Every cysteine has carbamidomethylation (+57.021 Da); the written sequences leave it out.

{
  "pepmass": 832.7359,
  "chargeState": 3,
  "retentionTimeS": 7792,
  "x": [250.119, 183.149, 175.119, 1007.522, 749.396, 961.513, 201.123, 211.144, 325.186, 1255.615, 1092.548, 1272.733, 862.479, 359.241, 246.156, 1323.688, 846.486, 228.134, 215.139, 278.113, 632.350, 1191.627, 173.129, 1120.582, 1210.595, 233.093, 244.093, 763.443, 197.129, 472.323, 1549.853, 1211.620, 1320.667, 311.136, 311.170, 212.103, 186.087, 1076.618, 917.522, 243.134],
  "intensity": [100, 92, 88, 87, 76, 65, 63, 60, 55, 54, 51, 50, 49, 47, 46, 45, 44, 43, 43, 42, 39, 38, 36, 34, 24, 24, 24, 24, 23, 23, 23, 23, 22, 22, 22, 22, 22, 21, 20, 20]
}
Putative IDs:
1. GADFDSWGQLVEAIDEYQILAR: 90%
Error: -4.4 ppm; Explained intensity: 25%; Bond coverage: 10 of 21; From protein: Axin interactor, dorsalization-associated protein (AIDA, Q96BJ3); Location: 19-40; Order not shown by the fragments: G1-D3, F4-V11, D15-E16, Y17-Q18
Peak assignments: 175.119 (y1); 246.156 (y2); 359.241 (y3); 472.323 (y4); 763.443 (y6); 1007.522 (y8); 1120.582 (y9); 1191.627 (y10); 1320.667 (y11); 244.093 (b3)

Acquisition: Material from Homo sapiens was analysed. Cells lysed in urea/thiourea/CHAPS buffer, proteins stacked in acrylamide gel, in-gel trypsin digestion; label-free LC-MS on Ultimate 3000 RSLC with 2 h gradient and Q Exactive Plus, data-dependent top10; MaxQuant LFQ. Sample details: strain: RT-112; material: cultured cells; genotype: HDAC5 overexpression (lentiviral); health: urothelial carcinoma; medium: DMEM GlutaMAX with 10% fetal calf serum. Enzyme: trypsin. Precursor fragmentation: HCD.